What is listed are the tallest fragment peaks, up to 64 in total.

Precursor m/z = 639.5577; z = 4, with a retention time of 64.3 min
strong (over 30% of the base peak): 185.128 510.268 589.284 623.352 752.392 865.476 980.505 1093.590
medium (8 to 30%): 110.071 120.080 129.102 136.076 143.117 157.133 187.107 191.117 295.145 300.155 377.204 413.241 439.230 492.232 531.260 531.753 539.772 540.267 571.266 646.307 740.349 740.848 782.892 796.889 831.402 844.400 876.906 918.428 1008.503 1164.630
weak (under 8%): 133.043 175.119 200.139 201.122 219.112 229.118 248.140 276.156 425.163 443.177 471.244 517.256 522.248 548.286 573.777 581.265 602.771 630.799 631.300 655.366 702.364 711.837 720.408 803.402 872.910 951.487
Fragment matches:
imm(H) 110.071
imm(F) 120.080
y1-H2O 129.102
imm(C(cam)) 133.043
a2 191.117
b2 219.112
y2 276.156
y5++ 295.145
ADI internal 300.155
y3 377.204
PDTE internal 443.177
y4 492.232
y5-H2O 571.266
y5 589.284
y6 702.364
b12++ 740.349
b12++ isotope 740.848
b13++ 796.889
b14++ 876.906
b15-H2O++ 918.428
ID: AFDEKLFTFH(cam)ADIC(cam)TLPDTEK
Estimated probability: 10%
Next best: AFDEKLFTFHAD(cam)IC(cam)TLPDTEK (5%); AFD(cam)EKLFTFHADIC(cam)TLPDTEK (5%); AFDE(cam)KLFTFHADIC(cam)TLPDTEK (5%)

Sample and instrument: The sample originates from Mus musculus. Sample details: material: keratinocytes; genotype: Cre-inducible TurboID-MAP3K1 transgenic. Digestion was done with trypsin. Spectra were acquired by HCD fragmentation; the instrument was Orbitrap Eclipse.